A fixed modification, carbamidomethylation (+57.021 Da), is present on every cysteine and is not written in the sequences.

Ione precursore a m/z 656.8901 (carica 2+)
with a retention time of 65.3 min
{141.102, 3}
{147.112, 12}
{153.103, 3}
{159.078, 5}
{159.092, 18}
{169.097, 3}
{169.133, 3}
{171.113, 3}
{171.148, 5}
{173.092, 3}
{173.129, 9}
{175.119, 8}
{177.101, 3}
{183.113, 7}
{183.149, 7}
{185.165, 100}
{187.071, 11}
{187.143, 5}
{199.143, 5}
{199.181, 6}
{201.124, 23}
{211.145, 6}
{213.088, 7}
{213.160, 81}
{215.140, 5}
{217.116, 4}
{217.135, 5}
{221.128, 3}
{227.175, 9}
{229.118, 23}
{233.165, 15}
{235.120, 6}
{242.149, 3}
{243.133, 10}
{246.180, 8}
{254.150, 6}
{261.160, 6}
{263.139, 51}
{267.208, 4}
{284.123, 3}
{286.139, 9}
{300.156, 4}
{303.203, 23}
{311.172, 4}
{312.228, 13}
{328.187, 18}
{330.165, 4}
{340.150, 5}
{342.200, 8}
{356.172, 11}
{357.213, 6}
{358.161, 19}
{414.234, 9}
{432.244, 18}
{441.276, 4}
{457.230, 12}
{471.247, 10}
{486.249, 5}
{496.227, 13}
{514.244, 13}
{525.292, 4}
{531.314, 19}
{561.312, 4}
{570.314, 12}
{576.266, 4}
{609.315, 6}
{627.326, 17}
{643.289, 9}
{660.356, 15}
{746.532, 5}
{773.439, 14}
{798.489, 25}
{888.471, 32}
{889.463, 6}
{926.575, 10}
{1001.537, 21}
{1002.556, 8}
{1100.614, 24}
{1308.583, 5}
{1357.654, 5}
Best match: IVVLDIEVEGVK
Certainty: 0.99
Competing matches: none close
PTMs: none | Monoisotopic mass: 1311.7650 Da | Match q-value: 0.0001 | Taxon: Madurella mycetomatis | Neutral mass: 1311.766 Da | Order not shown by the fragments: I1-V2
Labelled peaks:
ion	m/z
y1	147.112
int(VV-CO)	171.148
a2	185.165
int(EG)	187.071
int(VV)	199.143
int(LD-CO)	201.124
b2	213.160
int(IE-CO)	215.140
int(LD)	229.118
int(IE)	243.133
y2	246.180
int(VEG)	286.139
y3	303.203
b3	312.228
int(VLD)	328.187
int(DIE-H2O)	340.150
int(LDI)	342.200
int(DIE)	358.161
y4-H2O	414.234
y4	432.244
int(DIEV)	457.230
int(LDIE)	471.247
y5	531.314
y6	660.356
y7	773.439
y8	888.471
y9	1001.537
y10	1100.614

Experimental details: Origin (species): Madurella mycetomatis. Conditions of this sample: strain: MM55; material: mycelia; treatment: iron limitation; time: 7 days; medium: iron-deplete yeast nitrogen base with glucose and glutamine, pH 6.5; extract: SDS lysate, FASP tryptic digest. The proteins had been digested by trypsin. MS instrument: Q Exactive | fragmentation: HCD.